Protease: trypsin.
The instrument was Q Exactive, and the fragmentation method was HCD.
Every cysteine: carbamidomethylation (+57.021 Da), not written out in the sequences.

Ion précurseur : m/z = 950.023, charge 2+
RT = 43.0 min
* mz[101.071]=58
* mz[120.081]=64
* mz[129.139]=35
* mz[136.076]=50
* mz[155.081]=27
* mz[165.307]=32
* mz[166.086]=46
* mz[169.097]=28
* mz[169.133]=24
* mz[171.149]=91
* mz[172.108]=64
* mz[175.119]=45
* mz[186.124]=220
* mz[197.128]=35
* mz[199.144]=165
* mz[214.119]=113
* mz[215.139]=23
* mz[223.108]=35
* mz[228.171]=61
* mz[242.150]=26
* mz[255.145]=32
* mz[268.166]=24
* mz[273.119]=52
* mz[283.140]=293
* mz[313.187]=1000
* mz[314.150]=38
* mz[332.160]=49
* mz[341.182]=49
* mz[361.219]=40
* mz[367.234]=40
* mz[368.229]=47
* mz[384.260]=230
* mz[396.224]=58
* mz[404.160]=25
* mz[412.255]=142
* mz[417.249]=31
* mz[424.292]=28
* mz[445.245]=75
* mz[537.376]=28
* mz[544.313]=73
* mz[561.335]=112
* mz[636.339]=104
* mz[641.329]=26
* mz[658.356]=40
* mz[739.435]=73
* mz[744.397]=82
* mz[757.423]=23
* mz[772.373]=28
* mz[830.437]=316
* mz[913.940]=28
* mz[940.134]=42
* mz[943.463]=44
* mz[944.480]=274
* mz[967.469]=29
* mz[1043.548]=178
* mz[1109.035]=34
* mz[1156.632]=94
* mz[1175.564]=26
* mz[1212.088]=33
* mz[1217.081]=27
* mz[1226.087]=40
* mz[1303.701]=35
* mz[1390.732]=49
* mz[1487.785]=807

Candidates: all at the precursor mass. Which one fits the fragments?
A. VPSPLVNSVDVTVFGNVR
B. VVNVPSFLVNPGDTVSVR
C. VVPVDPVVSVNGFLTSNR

Option B. Tally of matched b and y ions: 3 for A, 14 for B and 2 for C.

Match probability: 0.99
Interpreted peaks:
175.119,y1
361.219,y3
561.335,y5
830.437,y8
944.480,y9
1043.548,y10
1156.632,y11
1303.701,y12
1390.732,y13
1487.785,y14
744.397,y14^2
199.144,b2
313.187,b3
412.255,b4
544.313,y5-NH3
658.356,y6-H2O
171.149,a2
384.260,a4
155.081,int(PG)
169.133,int(VP-CO)
186.124,int(VN-CO)
197.128,int(VP)
214.119,int(VN)
314.150,int(PSF-H2O)
332.160,int(PSF)
445.245,int(PSFL)
120.081,immonium F